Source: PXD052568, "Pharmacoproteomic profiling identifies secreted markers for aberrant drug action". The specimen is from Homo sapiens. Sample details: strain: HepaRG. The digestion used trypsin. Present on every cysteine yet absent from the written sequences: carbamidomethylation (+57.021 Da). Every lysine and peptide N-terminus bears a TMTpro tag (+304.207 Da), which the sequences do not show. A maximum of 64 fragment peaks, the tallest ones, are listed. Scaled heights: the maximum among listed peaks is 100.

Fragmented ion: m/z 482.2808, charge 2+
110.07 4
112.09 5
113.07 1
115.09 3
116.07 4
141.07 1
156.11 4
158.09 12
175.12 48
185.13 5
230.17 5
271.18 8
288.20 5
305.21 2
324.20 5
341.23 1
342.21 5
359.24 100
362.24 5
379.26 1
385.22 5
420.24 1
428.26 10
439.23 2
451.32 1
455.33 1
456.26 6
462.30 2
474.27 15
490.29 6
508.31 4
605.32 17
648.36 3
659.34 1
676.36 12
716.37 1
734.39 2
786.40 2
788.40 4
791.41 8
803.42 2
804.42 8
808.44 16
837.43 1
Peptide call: GDGAALR
Estimated probability: 75%
Observed mass: 962.547 Da
Peak assignments: y3 359.24 | y1 175.12 | b4 605.32 | b5 676.36 | y1-17 158.09 | y2-17 271.18 | int AL 185.13 | immonium R-17 112.09 | y3-17 342.21 | y2 288.20 | b1 362.24 | a5 648.36 | intact tag 305.21 | y3-18 341.23